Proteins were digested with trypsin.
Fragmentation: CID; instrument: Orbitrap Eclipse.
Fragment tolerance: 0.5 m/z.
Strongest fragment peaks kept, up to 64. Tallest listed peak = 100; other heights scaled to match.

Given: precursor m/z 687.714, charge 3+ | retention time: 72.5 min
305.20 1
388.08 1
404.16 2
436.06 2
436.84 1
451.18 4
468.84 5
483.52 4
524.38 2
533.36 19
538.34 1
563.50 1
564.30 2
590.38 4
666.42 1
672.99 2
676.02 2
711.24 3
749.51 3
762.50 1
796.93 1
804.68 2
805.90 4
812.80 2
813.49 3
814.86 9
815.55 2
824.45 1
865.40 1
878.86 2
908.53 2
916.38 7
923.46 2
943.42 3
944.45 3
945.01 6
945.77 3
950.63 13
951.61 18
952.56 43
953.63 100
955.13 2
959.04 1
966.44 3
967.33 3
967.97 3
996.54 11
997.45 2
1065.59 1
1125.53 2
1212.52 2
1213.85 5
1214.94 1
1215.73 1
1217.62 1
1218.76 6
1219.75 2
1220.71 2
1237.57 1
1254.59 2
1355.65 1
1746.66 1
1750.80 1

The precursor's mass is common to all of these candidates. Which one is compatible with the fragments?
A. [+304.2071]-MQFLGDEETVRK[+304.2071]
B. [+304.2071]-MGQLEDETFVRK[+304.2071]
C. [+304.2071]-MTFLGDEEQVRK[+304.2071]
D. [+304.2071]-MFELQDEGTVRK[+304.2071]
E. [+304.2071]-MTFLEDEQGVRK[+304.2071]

Answer: A

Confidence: 0.99
Assignments: 533.36 (y6²⁺) | 996.54 (b6) | 468.84 (y5²⁺) | 451.18 (y1) | 805.90 (b11²⁺) | 590.38 (y2-NH3) | 749.51 (y10²⁺) | 813.49 (y11²⁺) | 711.24 (b3) | 1125.53 (b7) | 524.38 (y6-H2O²⁺) | 564.30 (b2) | 997.45 (b6 M+1) | 436.06 (b1)